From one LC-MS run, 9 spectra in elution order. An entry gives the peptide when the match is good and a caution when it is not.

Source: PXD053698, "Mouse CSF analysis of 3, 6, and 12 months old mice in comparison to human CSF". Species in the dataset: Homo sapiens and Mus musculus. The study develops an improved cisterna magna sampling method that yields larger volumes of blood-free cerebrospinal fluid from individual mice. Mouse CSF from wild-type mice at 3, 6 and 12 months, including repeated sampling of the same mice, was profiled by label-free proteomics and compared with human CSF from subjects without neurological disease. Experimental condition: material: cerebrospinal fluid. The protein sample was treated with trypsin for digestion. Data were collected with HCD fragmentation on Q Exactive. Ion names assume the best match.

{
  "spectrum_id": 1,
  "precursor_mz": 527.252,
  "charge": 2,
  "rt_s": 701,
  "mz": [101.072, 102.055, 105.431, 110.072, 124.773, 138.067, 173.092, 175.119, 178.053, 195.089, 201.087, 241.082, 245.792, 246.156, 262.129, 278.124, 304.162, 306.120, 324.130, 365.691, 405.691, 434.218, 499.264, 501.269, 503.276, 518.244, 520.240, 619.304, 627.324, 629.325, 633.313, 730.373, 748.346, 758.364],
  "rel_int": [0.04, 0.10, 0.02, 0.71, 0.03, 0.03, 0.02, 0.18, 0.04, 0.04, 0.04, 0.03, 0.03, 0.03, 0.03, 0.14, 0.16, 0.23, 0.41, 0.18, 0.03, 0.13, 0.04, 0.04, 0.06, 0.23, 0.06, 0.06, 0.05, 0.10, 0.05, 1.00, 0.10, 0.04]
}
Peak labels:
y1	175.12
y2	304.16
y4	520.24
y6	730.37
y6^2	365.69
y7^2	434.22
b3	324.13
b3-H2O	306.12
a1	102.06
p-H2O^2	518.24
internal-GH	195.09
immonium H	110.07
Peptide matches: {"EGHPLSEER": "confident, 99%"}
Mods: none
Chemical formula: C43H68N14O17
Source protein: Secretogranin-1 (Chgb, P16014)
Location: 303-311

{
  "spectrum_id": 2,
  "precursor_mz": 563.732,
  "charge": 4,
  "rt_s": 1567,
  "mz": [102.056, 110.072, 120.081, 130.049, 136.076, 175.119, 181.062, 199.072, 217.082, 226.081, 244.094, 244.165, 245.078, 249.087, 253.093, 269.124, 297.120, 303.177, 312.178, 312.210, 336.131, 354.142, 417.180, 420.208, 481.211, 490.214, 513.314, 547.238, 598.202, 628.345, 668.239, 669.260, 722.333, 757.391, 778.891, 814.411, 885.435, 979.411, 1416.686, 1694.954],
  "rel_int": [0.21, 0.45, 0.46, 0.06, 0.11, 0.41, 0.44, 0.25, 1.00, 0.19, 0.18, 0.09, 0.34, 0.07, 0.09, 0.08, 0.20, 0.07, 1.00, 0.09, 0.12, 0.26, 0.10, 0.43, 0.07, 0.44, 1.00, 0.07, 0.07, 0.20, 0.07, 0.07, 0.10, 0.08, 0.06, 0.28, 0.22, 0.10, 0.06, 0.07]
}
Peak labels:
y1	175.12
y2	312.18
y6	722.33
y8	979.41
y8^2	490.21
y9^2	547.24
y12^3	481.21
b2	245.08
b5	598.20
a2	217.08
internal-HD	253.09
internal-SEH-H2O	336.13
internal-SEH	354.14
immonium E	102.06
immonium H	110.07
immonium F	120.08
Peptide matches: {"DESEHPNNSFNPC[Carbamidomethyl]SAHDHR at M+2": "probable, 90%"}
Mods: carbamidomethylation on C13
Chemical formula: C90H128N32O35S
Source protein: Insulin-like growth factor-binding protein 4 (Igfbp4, P47879)
Location: 119-137

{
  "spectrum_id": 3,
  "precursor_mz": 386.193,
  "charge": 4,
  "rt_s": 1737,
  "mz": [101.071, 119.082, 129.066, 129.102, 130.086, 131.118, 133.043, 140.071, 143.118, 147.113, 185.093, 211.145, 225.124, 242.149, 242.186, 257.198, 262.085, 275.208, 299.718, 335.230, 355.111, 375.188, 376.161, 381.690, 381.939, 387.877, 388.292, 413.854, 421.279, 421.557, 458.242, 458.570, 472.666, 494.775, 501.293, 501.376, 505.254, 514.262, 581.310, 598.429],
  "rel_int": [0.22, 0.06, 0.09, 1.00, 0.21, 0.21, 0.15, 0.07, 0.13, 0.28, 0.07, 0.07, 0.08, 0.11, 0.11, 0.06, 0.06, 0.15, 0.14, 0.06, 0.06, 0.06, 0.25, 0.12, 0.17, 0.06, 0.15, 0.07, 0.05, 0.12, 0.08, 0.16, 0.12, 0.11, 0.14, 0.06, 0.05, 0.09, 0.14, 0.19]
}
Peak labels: none
Peptide matches: unknown

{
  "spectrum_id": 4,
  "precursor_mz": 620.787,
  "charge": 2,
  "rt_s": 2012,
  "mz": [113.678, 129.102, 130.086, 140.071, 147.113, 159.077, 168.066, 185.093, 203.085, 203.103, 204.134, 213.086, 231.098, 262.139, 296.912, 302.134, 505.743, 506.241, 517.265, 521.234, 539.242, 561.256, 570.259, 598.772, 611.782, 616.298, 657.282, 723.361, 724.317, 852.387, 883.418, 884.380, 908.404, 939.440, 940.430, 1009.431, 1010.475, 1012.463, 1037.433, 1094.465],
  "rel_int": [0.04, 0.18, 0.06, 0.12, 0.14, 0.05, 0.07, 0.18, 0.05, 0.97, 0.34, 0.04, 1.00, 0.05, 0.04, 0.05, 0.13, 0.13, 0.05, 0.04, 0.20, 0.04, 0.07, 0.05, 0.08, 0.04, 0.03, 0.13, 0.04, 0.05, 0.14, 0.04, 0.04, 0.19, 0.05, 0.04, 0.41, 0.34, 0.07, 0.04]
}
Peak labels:
y1	147.11
y2	204.13
y5	517.27
y9	939.44
y10	1010.48
y10^2	505.74
y11^2	570.26
b2	231.10
b3	302.13
b7	724.32
b9	908.40
b10	1037.43
b11	1094.47
y1-H2O	129.10
y1-NH3	130.09
y11-H2O^2	561.26
b2-H2O	213.09
a2	203.10
p-H2O^2	611.78
internal-AS	159.08
internal-PS	185.09
y10^2 iso1	506.24
Peptide matches: {"TEASEALPSEGK plus a sodium ion in place of a proton (+21.982 Da), site not determined": "probable, 90%"}
Source protein: Chromogranin-A (Chga, P26339)
Location: 291-302

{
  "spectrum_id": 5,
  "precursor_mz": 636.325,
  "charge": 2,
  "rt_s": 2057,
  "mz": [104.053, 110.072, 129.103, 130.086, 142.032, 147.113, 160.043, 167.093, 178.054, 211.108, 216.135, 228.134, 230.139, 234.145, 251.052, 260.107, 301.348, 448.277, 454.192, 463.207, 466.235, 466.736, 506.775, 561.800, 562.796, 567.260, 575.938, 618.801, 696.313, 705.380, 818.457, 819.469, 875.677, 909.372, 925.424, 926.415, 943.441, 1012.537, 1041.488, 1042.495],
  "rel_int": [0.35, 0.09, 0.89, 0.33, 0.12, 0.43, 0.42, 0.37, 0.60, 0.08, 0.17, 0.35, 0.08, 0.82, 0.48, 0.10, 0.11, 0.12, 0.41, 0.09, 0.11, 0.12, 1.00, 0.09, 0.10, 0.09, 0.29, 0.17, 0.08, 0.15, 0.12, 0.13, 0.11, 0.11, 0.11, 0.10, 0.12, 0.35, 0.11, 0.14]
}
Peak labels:
y1	147.11
y2	234.15
y4	448.28
y6	705.38
y7	818.46
y8	1012.54
y8^2	506.78
b2	260.11
b3	454.19
b4	567.26
b5	696.31
b7	925.42
b7^2	463.21
y1-H2O	129.10
y1-NH3	130.09
y2-H2O	216.14
y9-H2O^2	561.80
immonium M	104.05
immonium H	110.07
Peptide matches: {"MQH[Carbamidomethyl]LEQTLSK": "probable, 90%"}
Mods: carbamidomethylation on H3
Chemical formula: C53H90N16O18S

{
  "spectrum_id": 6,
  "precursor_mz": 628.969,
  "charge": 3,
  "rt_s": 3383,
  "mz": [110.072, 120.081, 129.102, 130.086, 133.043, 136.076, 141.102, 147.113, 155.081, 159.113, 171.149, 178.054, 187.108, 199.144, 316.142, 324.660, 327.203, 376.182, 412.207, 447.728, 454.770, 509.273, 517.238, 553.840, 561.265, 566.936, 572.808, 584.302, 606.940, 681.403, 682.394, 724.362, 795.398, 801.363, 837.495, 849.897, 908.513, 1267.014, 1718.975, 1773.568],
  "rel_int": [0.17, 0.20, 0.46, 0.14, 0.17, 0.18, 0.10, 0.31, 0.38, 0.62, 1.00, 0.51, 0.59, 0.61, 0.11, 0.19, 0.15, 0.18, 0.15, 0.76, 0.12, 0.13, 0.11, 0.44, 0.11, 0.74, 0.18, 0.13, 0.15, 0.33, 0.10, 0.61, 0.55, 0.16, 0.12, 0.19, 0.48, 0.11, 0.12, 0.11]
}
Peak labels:
y1	147.11
y3	376.18
y5	724.36
y6	795.40
y14^2	849.90
y14^3	566.94
b2	187.11
y1-H2O	129.10
y1-NH3	130.09
a2	159.11
internal-PGFSQ	517.24
immonium F	120.08
immonium C(cam)	133.04
immonium Y	136.08
Peptide matches: {"VSPGFSQNC[Carbamidomethyl]LAYK[Carbamidomethyl]NDK": "possible, 40%"}

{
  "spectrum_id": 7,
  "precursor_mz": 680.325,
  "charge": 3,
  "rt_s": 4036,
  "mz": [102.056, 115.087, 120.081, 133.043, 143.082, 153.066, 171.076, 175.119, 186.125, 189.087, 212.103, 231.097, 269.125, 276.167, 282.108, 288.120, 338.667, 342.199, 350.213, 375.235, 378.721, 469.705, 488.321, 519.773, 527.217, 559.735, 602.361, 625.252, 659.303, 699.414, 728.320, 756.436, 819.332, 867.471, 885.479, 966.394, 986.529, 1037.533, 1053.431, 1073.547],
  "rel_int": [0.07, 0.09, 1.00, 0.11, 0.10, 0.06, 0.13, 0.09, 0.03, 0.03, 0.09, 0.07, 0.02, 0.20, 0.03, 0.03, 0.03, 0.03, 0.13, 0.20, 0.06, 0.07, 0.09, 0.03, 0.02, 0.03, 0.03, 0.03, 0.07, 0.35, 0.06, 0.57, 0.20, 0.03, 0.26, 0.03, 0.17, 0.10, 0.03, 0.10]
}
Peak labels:
y1	175.12
y2	276.17
y3	375.24
y4	488.32
y5	602.36
y6	699.41
y6^2	350.21
y7	756.44
y7^2	378.72
y8	885.48
y9	986.53
y10	1073.55
b2	143.08
b6	659.30
b7	819.33
b8	966.39
b9	1053.43
b9^2	527.22
y8-H2O	867.47
a2	115.09
internal-ST-H2O	171.08
internal-ST	189.09
internal-PN	212.10
internal-TE	231.10
internal-GPN	269.13
internal-TEG	288.12
immonium E	102.06
immonium F	120.08
immonium C(cam)	133.04
Peptide matches: {"AADK[Carbamidomethyl]DTC[Carbamidomethyl]FSTEGPNLVTR": "possible, 45%", "AADKD[Carbamidomethyl]TC[Carbamidomethyl]FSTEGPNLVTR": "unlikely, 15%", "AAD[Carbamidomethyl]KDTC[Carbamidomethyl]FSTEGPNLVTR": "unlikely, 15%"}

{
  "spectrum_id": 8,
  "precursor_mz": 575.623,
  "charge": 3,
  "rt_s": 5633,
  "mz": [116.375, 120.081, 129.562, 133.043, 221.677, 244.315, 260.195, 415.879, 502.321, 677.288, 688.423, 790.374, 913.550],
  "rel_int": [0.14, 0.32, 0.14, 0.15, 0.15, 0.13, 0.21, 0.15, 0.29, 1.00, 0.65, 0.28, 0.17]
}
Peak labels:
y2	260.20
y4	502.32
y6	688.42
b5	677.29
b6	790.37
immonium F	120.08
immonium C(cam)	133.04
Peptide matches: {"FRDEELSC[Carbamidomethyl]SVLELK": "probable, 90%"}
Mods: carbamidomethylation on C8
Chemical formula: C74H121N19O26S

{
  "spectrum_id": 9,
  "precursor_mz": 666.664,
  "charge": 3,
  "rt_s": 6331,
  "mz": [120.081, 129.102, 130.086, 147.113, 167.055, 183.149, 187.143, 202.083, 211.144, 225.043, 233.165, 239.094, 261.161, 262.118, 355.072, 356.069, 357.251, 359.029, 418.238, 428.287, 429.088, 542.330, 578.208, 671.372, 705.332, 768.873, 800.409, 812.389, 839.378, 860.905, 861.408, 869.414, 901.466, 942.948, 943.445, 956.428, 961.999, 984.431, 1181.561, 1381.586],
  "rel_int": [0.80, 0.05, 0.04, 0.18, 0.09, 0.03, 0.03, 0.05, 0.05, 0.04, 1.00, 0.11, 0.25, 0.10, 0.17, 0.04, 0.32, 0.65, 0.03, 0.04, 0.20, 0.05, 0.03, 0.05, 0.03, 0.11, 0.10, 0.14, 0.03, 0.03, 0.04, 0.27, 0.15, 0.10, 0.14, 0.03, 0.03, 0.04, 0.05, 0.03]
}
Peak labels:
y1	147.11
y3	357.25
y4	428.29
y5	542.33
y6	671.37
y7	800.41
y8	901.47
y15^2	768.87
y16^2	812.39
y17^2	869.41
y18^2	942.95
b2	261.16
b10	984.43
y1-H2O	129.10
y1-NH3	130.09
y17-NH3^2	860.91
b12-NH3	1181.56
a2	233.17
internal-PL-CO	183.15
internal-NS	202.08
internal-PL	211.14
internal-FN	262.12
immonium F	120.08
y17-NH3^2 iso1	861.41
y18^2 iso1	943.45
Peptide matches: {"IFNSGADLSGITEENAPLK, carrying a sodium ion in place of a proton (+21.982 Da) at an undetermined site": "probable, 90%"}
Source protein: Alpha-1-antitrypsin 1-5 (Serpina1e, Q00898)
Location: 329-347